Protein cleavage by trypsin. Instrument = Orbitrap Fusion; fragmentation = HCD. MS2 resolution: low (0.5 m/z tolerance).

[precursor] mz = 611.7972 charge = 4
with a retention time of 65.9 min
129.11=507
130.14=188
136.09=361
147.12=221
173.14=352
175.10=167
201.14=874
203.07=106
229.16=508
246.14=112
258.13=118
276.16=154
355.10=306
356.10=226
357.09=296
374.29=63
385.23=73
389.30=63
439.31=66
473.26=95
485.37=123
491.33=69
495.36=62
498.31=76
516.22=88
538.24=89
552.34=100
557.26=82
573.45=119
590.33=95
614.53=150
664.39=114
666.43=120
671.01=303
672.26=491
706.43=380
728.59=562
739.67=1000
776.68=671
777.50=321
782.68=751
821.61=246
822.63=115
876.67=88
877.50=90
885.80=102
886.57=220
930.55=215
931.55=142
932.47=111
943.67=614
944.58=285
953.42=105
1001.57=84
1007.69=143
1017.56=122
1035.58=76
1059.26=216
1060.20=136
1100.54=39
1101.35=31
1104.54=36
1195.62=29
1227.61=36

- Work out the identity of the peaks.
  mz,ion
147.12,y1+ +K
276.16,y2+ +E
389.30,y3+ +L
552.34,y4+ +Y
666.43,y5+ +N
485.37,y7++ +FR
1227.61,y9+ +EE
614.53,y9++
671.01,y10++ +L
728.59,y11++ +D
821.61,y13++ +SV
885.80,y14++ +E
943.67,y15++ +D
1007.69,y16++ +K
672.26,y16+++
1059.26,y17++ +C
706.43,y17+++
739.67,y18+++ +V
782.68,y19+++ +E
229.16,b2+ +VE
495.36,b9++
1104.54,b10+ +D
129.11,y1-H2O+
258.13,y2-H2O+
201.14,a2+
136.09,imm(Y)

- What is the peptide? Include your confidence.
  {"VEVCKDESVDLEEFRNYLEK": "99%"}